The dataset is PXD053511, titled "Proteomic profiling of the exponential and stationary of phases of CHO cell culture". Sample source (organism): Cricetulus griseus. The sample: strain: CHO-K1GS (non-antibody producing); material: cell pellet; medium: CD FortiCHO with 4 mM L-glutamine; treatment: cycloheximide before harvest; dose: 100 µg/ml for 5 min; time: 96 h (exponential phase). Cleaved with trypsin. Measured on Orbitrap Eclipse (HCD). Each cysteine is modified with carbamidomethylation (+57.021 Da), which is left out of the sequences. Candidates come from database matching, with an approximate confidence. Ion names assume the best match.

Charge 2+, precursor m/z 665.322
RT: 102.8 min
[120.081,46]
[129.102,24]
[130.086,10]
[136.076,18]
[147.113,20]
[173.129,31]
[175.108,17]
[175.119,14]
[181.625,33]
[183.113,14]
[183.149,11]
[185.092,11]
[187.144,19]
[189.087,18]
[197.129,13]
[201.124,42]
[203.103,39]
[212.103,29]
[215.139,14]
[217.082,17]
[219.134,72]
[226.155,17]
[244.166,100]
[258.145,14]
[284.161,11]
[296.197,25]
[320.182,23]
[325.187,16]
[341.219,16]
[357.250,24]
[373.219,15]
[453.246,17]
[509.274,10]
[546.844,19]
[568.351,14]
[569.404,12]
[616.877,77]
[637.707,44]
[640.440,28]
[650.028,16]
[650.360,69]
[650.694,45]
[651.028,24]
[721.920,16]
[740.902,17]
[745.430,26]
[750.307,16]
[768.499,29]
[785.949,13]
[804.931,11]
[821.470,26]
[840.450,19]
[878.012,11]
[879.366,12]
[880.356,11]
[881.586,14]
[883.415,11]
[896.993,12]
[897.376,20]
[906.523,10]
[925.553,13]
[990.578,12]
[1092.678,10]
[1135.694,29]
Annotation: F immonium 120.08, a2 189.09, y2-H2O 201.12, b2 217.08, y2 219.13, y3 320.18, b7 750.31, b8-H2O 879.37, b8-NH3 880.36, b8 897.38
Peptide: DTNGSQFFITTV
Match confidence: strong, 85%
Could also be: none
Molecular formula: C59H88N14O21
Intensity explained: 19%
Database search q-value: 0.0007
Neutral mass: 1328.629 Da
Stretches of unproven order: D1-T2, N3-F7, T11-V12